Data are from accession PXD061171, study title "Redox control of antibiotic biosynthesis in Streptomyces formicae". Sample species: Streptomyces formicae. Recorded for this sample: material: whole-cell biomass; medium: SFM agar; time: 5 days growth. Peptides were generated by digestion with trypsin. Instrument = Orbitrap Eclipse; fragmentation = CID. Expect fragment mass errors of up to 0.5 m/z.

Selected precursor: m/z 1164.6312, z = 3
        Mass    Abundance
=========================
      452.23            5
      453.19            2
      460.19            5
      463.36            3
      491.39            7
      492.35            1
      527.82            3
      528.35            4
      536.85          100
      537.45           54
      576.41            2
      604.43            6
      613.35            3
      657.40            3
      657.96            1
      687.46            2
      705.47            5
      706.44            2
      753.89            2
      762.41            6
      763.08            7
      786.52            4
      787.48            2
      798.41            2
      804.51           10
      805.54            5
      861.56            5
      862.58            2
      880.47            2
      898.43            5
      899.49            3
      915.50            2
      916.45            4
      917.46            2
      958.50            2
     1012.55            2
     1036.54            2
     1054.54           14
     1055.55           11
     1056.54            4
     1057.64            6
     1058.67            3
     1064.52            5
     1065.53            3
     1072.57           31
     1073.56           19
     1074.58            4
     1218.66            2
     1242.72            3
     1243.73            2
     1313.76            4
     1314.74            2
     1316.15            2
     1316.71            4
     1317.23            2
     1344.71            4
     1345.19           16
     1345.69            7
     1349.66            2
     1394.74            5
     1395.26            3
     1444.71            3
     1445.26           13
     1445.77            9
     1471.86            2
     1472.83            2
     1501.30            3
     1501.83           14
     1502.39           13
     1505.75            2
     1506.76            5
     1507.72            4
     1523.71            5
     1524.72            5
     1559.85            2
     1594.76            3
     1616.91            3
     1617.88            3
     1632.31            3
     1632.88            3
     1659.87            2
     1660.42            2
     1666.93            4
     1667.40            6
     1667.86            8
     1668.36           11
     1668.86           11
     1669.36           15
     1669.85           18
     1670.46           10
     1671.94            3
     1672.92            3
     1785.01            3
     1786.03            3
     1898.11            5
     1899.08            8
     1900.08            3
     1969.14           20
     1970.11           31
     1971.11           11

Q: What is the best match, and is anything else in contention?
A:
1) (tmtpro)-WITVGPVGQAGTSILLAPPAADPGITEDERR (0.99)

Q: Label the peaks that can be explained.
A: [(460.19, "y3"), (463.36, "a1"), (491.39, "b1"), (492.35, "b1+i"), (536.85, "y9²⁺"), (604.43, "b2"), (705.47, "b3"), (706.44, "b3+i"), (762.41, "y14²⁺"), (786.52, "b4-H2O"), (804.51, "b4"), (861.56, "b5"), (862.58, "b5+i"), (1054.54, "y9-H2O"), (1055.55, "y9-H2O+i"), (1057.64, "b7"), (1058.67, "b7+i"), (1072.57, "y9"), (1073.56, "y9+i"), (1242.72, "b9"), (1243.73, "b9+i"), (1313.76, "b10"), (1314.74, "b10+i"), (1345.19, "y27²⁺"), (1444.71, "y29²⁺"), (1471.86, "b12"), (1472.83, "b12+i"), (1501.30, "y30²⁺"), (1505.75, "y14-H2O"), (1506.76, "y14-NH3"), (1507.72, "y14-NH3+i"), (1523.71, "y14"), (1524.72, "y14+i"), (1594.76, "y15"), (1671.94, "b14"), (1672.92, "b14+i"), (1785.01, "b15"), (1786.03, "b15+i"), (1898.11, "b16"), (1969.14, "b17")]

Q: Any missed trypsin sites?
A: 1 missed, following R30.

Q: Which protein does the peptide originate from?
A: Putative lyase (KY5_7978, A0A291QN96), residues 41 to 71.

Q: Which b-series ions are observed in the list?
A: b1, b2, b3, b4, b5, b7, b9, b10, b12, b14, b15, b16 and b17.

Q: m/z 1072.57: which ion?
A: m/z 1072.57 is y9: the last 9 residues (PGITEDERR), charge 1+.